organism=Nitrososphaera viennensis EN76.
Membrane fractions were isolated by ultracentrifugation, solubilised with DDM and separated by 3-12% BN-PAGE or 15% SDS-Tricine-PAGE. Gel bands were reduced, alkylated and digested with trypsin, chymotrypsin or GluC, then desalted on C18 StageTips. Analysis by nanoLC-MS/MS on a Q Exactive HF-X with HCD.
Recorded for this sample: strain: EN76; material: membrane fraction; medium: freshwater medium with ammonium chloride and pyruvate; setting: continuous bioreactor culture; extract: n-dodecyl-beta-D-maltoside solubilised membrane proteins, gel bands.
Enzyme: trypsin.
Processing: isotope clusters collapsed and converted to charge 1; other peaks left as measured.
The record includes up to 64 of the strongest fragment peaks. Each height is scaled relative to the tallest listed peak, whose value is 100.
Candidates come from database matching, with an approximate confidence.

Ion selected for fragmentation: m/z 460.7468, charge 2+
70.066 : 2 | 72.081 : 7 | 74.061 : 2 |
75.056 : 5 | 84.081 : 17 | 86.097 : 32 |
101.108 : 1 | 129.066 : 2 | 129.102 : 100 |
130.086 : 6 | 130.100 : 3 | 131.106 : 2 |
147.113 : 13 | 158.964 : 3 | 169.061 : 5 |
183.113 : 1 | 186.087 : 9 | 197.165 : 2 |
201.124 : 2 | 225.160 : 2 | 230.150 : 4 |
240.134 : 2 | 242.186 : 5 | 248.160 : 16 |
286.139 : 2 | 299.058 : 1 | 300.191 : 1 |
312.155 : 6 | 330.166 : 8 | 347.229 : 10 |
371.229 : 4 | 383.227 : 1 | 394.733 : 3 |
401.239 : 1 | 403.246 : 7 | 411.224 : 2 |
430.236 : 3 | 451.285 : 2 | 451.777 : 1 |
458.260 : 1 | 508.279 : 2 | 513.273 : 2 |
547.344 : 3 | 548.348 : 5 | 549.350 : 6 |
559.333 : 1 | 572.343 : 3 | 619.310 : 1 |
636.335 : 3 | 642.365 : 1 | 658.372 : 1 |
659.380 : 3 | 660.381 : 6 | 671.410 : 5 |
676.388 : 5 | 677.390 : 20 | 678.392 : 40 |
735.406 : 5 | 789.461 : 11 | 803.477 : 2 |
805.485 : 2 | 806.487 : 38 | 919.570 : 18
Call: GQVQM(ox)LTK
Est. probability: 99%
Molecular formula: C38H69N11O13S
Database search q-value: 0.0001
Neutral mass: 919.479 Da
Fragment ions: 72.081 V immonium; 74.061 T immonium; 84.081 K-17 immonium; 86.097 L/I immonium; 101.108 K immonium; 129.102 y1-18; 130.086 y1-17; 147.113 y1; 169.061 b2-17; 186.087 b2; 230.150 y2-18; 248.160 y2; 508.279 y4; 572.343 y5-64; 619.310 y5-17; 636.335 y5; 671.410 y6-64; 735.406 y6